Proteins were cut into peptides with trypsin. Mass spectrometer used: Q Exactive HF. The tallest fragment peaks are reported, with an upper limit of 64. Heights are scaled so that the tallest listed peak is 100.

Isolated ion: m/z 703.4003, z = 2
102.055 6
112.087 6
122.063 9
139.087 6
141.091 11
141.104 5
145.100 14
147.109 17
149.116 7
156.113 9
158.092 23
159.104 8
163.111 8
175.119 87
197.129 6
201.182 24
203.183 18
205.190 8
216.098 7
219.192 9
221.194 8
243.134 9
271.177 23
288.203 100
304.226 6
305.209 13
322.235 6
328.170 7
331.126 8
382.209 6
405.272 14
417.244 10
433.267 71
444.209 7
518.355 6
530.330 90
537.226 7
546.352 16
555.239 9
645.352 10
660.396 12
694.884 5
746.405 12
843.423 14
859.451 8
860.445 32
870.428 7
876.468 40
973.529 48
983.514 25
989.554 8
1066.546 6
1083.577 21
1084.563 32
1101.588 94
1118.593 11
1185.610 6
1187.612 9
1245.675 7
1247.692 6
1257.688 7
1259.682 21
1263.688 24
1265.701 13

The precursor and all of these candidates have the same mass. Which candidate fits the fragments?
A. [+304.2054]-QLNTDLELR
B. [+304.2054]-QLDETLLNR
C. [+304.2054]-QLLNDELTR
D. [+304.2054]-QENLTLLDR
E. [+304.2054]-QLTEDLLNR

It is A, [+304.2054]-QLNTDLELR.

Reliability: 0.99
Ions assigned:
* 102.055 = imm(E)
* 112.087 = imm(R-NH3)
* 158.092 = y1-NH3
* 175.119 = y1
* 216.098 = internal NT
* 243.134 = internal LE
* 271.177 = y2-NH3
* 288.203 = y2
* 331.126 = internal NTD
* 405.272 = a1
* 417.244 = y3
* 433.267 = b1
* 444.209 = internal LNTD
* 518.355 = a2
* 530.330 = y4
* 546.352 = b2
* 645.352 = y5
* 660.396 = b3
* 694.884 = precursor-NH3 2+
* 746.405 = y6
* 843.423 = y7-NH3
* 859.451 = b5-NH3
* 860.445 = y7
* 876.468 = b5
* 973.529 = y8
* 989.554 = b6
* 1118.593 = b7